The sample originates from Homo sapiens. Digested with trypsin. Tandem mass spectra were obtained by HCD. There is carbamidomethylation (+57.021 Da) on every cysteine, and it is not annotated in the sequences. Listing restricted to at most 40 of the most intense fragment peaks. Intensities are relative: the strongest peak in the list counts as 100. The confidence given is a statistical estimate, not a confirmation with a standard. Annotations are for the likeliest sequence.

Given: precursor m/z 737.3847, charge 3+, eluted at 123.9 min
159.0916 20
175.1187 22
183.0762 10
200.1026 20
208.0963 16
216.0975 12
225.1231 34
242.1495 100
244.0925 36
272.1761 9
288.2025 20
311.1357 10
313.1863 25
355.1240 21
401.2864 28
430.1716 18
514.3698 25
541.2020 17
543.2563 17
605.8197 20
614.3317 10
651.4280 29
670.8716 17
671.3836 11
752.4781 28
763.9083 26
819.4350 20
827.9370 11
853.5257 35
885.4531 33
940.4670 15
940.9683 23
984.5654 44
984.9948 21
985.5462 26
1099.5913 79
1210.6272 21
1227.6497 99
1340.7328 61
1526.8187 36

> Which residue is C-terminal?
Arginine, written R.

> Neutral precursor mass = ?
Mass (neutral) 2209.132 Da, computed as (m/z − 1.00728) × 3.

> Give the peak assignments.
y1 (175.1187) | y2 (288.2025) | y3 (401.2864) | y4 (514.3698) | y5 (651.4280) | y6 (752.4781) | y7 (853.5257) | y8 (984.5654) | y9 (1099.5913) | y10 (1227.6497) | y10^2 (614.3317) | y11 (1340.7328) | y11^2 (670.8716) | y12 (1526.8187) | y12^2 (763.9083) | y13^2 (827.9370) | y14^2 (885.4531) | y16^2 (984.9948) | b2 (242.1495) | b3 (313.1863) | y10-17 (1210.6272) | y10-17^2 (605.8197) | y15-17^2 (940.9683) | b2-17 (225.1231) | int. QA (200.1026) | int. QN(+0.98)-28 (216.0975) | int. QN(+0.98) (244.0925) | int. N(+0.98)QW (430.1716) | int. N(+0.98)QWL (543.2563) | imm. W (159.0916)

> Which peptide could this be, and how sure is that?
LQAQN(+0.98)QWLQDMTTHLILR
Match probability: 0.95
Could also be: n/a

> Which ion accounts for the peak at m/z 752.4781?
You are looking at y6 at m/z 752.4781, which corresponds to the last 6 residues (THLILR), charge 1+.